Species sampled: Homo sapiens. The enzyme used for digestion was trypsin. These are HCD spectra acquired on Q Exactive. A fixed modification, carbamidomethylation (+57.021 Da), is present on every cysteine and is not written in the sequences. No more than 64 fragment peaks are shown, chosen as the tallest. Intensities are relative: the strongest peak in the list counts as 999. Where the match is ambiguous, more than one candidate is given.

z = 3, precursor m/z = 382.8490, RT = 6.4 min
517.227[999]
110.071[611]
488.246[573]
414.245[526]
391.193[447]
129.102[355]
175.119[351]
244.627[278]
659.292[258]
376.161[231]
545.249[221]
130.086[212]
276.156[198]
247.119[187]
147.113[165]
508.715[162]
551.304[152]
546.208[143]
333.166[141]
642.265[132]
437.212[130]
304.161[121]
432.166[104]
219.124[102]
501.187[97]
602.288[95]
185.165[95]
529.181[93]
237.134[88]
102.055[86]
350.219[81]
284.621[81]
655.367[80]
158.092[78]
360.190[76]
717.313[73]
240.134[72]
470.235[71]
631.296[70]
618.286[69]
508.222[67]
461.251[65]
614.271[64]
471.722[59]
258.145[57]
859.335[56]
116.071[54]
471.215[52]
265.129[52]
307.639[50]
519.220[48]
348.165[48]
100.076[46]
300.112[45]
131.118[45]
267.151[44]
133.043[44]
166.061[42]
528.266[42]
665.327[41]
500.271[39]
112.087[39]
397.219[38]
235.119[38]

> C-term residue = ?
That is arginine (R).

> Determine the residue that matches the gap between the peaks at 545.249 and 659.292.
The gap comes to 114.043. The residue that fits is asparagine (N), residue mass 114.043.

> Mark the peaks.
ion	m/z
y1 +R	175.119
y2 +E	304.161
y3 +S	391.193
y4 +P	488.246
y4^2+	244.627
y5 +N	602.288
y6 +D	717.313
y7^2+ +R	437.212
y8^2+ +C	517.227
b4	545.249
b5 +N	659.292
y1-NH3	158.092
y4-H2O	470.235
y4-NH3	471.215
y8-H2O^2+	508.222
y8-NH3^2+	508.715
b5-NH3	642.265
a5	631.296
internal CRD	432.166
internal CRDN	546.208
imm E	102.055
imm R-NH3	112.087
imm C(cam)	133.043

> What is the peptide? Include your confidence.
LCRDNPSER (confidence 99%)

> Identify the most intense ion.
Ion y8^2+ is the peak at m/z 517.227: the last 8 residues (CRDNPSER), charge 2+.

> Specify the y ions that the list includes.
y1, y2, y3, y4, y5, y6, y7 and y8.